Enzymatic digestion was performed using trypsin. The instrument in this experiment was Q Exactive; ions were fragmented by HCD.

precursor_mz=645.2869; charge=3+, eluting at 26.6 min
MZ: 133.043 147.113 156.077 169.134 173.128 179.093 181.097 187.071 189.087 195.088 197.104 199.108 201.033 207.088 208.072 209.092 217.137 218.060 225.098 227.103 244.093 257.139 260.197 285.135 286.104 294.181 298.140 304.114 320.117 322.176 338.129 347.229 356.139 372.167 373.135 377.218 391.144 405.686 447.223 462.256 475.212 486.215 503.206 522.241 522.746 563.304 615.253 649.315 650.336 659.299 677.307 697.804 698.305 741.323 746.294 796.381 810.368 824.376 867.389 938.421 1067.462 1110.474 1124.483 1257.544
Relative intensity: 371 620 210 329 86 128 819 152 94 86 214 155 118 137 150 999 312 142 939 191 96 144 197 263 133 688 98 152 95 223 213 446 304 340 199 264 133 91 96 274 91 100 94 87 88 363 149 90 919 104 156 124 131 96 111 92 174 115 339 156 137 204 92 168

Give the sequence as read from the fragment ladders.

With m/z 645.2869 and charge 3+, the precursor has a neutral mass of 1932.839 Da.

y ladder as read from the C-terminus, with water plus a proton (19.018) as the base:
y1 147.113: +128.095 = K
y2 260.197: +113.084 = L/I
y3 347.229: +87.032 = S
y4 462.256: +115.027 = D
y5 563.304: +101.048 = T
y6 650.336: +87.032 = S
y7 810.368: +160.032 = C(+57.02)
y8 867.389: +57.021 = G
y ion 1110.474: +243.085 = tentatively D + Q, or E + N, or G + W, order unknown
y ion 1257.544: +147.070 = F
Spacing between the final y ion and MH+: 676.30 = an open gap

From the N-terminus, the b series, with one proton (1.007) as its origin:
b2 209.092: +208.085 = tentatively A + H, order unknown
b3 322.176: +113.084 = L/I
b ion 677.307: +355.131 = an open gap
b ion 824.376: +147.069 = F
b ion 938.421: +114.045 = a gap consistent with N, or G + G
b ion 1067.462: +129.041 = E
b ion 1124.483: +57.021 = G

Partial sequence: [208.085]L[355.131]F[114.045]EGC(cam)STDSLK. Each L may be isoleucine.

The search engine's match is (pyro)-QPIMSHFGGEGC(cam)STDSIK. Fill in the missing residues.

The gap of 208.085 is (pyro)-QP, calculated 208.085.
The gap of 355.131 is MSH, calculated 355.131.
The gap of 114.045 is GG, calculated 114.043.
Total: 1932.835 Da calculated, 1932.839 Da from the precursor.

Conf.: 99%
Fragment assignments: b2 (209.092) | int. SH (225.098) | y6 (650.336) | a2 (181.097) | a3 (294.181) | y1 (147.113) | y3 (347.229) | Imm-C(cam) (133.043) | y5 (563.304) | int. SHF (372.167) | y8 (867.389) | int. MSH (356.139) | y4 (462.256) | int. HF (285.135) | b3 (322.176) | int. SH-CO (197.104) | int. MSH-H2O (338.129) | y11 (1110.474) | y2 (260.197) | y7 (810.368) | y12 (1257.544) | b6 (677.307) | b9 (938.421) | int. GE (187.071) | int. STD (304.114) | int. HF-CO (257.139) | int. GC(cam) (218.060) | b10 (1067.462) | int. SH-H2O (207.088) | int. STDS (391.144) | int. STD-H2O (286.104) | y13++ iso1 (698.305) | y13++ (697.804) | b7 (824.376) | b6-H2O (659.299) | y14++ (741.323) | int. GGE (244.093) | int. MSHF (503.206) | int. ST (189.087) | b11 (1124.483) | a7 (796.381) | y7++ (405.686) | a6 (649.315) | b5-H2O (522.241)